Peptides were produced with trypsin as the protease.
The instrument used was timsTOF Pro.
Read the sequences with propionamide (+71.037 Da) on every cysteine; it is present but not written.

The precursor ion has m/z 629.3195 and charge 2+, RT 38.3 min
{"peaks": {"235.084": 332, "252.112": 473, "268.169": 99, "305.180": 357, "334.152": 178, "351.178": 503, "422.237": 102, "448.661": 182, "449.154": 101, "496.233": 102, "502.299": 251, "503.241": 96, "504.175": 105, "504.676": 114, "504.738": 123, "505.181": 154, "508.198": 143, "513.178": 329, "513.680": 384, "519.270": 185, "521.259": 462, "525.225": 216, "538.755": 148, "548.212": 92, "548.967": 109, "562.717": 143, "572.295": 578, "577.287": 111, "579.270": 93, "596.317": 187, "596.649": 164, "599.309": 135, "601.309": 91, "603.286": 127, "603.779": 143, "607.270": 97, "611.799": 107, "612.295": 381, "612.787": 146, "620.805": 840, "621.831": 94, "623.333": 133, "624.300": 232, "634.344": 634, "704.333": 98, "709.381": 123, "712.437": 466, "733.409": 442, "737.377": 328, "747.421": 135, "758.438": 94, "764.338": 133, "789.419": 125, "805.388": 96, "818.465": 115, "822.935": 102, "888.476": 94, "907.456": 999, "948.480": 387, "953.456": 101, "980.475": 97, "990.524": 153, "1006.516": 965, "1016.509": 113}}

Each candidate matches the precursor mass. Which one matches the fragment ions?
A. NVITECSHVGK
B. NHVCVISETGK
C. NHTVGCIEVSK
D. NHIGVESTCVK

B, that is, NHVCVISETGK.

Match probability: 0.99
Assignments:
m/z 235.084: b2-NH3
m/z 252.112: b2
m/z 305.180: y3
m/z 334.152: b3-NH3
m/z 351.178: b3
m/z 503.241: y5-H2O
m/z 508.198: b4-NH3
m/z 521.259: y5
m/z 525.225: b4
m/z 572.295: y10 2+
m/z 607.270: b5-NH3
m/z 620.805: p-NH3 2+
m/z 624.300: b5
m/z 634.344: y6
m/z 709.381: a6
m/z 733.409: y7
m/z 737.377: b6
m/z 907.456: y8
m/z 953.456: b8
m/z 1006.516: y9